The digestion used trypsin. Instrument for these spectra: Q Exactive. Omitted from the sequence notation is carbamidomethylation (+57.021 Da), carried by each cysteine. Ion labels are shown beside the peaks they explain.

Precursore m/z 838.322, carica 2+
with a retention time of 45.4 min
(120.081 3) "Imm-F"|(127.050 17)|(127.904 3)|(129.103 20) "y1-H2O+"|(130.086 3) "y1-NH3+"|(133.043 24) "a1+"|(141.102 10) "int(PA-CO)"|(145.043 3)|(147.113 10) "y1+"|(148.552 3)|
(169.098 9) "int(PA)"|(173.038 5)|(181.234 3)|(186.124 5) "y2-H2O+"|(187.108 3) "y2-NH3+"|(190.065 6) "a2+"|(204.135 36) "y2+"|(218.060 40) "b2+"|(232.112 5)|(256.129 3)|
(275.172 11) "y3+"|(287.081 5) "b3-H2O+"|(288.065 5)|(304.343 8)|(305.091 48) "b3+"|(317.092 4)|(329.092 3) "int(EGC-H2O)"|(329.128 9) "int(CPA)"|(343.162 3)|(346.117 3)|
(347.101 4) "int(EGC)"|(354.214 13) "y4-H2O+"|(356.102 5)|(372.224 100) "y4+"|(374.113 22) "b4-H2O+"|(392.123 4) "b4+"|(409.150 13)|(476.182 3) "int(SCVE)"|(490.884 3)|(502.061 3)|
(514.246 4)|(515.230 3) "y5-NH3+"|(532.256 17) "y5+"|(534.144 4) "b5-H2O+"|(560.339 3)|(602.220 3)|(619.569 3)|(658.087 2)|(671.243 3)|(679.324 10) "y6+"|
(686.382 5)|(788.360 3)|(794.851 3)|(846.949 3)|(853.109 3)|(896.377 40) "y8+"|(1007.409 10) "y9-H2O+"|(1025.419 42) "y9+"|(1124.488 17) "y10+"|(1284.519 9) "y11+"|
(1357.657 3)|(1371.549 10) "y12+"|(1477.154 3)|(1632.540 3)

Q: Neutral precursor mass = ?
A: With 1.00728 as the proton mass, (m/z − 1.00728) × 2 = 1674.629 Da.

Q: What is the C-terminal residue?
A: Lysine [K].

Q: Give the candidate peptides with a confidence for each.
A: CGSSCVEGCFCPAGK
Confidence: very high

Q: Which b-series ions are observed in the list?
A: b2, b3 and b4.